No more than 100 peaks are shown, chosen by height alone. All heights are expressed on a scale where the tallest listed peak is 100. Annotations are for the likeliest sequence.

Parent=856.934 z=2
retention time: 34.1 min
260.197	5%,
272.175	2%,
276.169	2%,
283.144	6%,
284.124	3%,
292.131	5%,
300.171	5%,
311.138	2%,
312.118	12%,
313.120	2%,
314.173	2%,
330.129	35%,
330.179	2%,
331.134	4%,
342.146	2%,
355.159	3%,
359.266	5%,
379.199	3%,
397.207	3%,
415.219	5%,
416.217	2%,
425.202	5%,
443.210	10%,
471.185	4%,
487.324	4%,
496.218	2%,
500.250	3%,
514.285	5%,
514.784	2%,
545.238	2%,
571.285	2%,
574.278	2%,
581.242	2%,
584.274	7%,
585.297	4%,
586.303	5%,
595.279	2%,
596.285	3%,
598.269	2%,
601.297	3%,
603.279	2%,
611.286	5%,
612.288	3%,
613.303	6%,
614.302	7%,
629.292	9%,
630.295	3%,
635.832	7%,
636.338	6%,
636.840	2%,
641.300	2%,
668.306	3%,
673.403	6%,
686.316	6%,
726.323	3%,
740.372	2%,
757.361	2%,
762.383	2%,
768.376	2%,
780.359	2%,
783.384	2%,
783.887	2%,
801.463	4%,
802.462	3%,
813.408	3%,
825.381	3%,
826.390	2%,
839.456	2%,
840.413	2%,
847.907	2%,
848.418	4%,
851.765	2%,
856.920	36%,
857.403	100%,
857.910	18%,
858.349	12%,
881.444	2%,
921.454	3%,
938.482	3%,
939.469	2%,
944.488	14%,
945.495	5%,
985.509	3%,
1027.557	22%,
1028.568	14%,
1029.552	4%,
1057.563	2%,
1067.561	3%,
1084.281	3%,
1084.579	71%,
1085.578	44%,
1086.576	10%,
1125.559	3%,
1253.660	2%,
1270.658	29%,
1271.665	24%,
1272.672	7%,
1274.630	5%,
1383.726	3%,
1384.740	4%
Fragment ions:
* 260.197 = y2 +LK
* 359.266 = y3 +V
* 487.324 = y4 +Q
* 673.403 = y5 +W
* 801.463 = y6 +Q
* 1027.557 = y8 +PE
* 514.285 = y8++
* 1084.579 = y9 +G
* 1270.658 = y10 +W
* 635.832 = y10++
* 330.129 = b3 +EAE
* 443.210 = b4 +L
* 629.292 = b5 +W
* 686.316 = b6 +G
* 1067.561 = y9-NH3
* 312.118 = b3-H2O
* 425.202 = b4-H2O
* 611.286 = b5-H2O
* 668.306 = b6-H2O
* 415.219 = a4
* 601.297 = a5
* 848.418 = p-NH3++
* 272.175 = int(LW-CO)
* 284.124 = int(GPE)
* 300.171 = int(LW)
* 314.173 = int(AEL)
* 355.159 = int(PEQ)
* 500.250 = int(AELW)
* 313.120 = b3-H2O isotope
* 331.134 = b3 isotope
* 514.784 = y8++ isotope
* 612.288 = b5-H2O isotope
* 630.295 = b5 isotope
* 636.338 = y10++ isotope
* 636.840 = y10++ 2nd isotope
* 802.462 = y6 isotope
* 1028.568 = y8 isotope
* 1085.578 = y9 isotope
* 1086.576 = y9 2nd isotope
* 1271.665 = y10 isotope
* 1272.672 = y10 2nd isotope
Putative peptide: EAELWGPEQWQVLK
Estimated confidence: very strong
Chemical formula: C80H117N19O23; Calculated mass: 1711.8570 Da; Share of listed intensity explained: 54%; Bond coverage: 9 of 13

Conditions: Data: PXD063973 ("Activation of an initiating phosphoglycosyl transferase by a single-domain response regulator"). The analysed material came from Myxococcus xanthus DK 1622. Conditions of this sample: strain: DK1622 background; material: cells. Protease: trypsin. Fragment spectra were generated by HCD and measured on Orbitrap Exploris 480.